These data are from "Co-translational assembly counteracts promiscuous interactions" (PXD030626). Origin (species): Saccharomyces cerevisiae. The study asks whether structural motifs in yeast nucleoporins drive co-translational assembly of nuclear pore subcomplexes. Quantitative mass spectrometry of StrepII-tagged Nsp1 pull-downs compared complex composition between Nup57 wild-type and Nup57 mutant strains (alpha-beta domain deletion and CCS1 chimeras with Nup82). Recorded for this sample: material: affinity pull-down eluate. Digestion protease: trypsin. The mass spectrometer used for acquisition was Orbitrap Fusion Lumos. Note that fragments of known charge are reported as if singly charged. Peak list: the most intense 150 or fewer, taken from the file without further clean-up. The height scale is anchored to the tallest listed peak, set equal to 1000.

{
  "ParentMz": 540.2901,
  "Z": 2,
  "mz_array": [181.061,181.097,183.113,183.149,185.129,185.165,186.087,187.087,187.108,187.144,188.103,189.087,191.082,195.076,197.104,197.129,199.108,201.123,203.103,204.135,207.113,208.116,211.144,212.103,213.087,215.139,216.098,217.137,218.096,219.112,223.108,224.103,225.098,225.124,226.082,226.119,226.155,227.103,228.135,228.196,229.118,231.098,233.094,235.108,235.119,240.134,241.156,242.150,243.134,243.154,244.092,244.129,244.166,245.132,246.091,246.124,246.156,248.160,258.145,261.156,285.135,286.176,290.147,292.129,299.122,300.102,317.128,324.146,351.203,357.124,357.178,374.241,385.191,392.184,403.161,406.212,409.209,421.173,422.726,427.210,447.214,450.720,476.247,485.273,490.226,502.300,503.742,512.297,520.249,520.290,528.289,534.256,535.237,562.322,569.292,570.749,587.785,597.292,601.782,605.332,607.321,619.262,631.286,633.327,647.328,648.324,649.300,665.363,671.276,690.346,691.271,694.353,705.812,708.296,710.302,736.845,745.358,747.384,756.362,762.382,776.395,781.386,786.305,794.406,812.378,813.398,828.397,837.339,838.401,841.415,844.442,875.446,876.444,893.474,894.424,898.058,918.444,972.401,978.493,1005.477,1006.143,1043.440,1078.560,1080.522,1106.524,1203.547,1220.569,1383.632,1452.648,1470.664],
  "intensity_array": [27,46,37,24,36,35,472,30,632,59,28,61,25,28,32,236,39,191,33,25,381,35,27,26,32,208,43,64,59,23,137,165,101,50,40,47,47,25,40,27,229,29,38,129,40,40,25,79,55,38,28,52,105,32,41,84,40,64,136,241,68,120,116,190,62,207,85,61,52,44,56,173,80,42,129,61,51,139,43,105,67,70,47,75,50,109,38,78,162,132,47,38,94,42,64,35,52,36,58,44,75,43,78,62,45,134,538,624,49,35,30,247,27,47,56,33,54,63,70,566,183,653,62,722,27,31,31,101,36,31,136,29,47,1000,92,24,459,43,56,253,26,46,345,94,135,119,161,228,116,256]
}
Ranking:
- SVVEYQLNK | 0.99
PTMs: none | Precursor error: -0.2 ppm | Matched intensity: 26% | Bond coverage: 6 of 8 | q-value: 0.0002 | Residues whose order the peaks leave open: S1-V2, N8-K9
Peaks accounted for: 187.108: b2, 244.129: y2-17, 261.156: y2, 286.176: b3, 374.241: y3, 392.184: int. VEY, 403.161: int. EYQ-18, 421.173: int. EYQ, 485.273: y4-17, 502.300: y4, 534.256: int. EYQL, 665.363: y5, 776.395: y6-18, 794.406: y6, 876.444: y7-17, 893.474: y7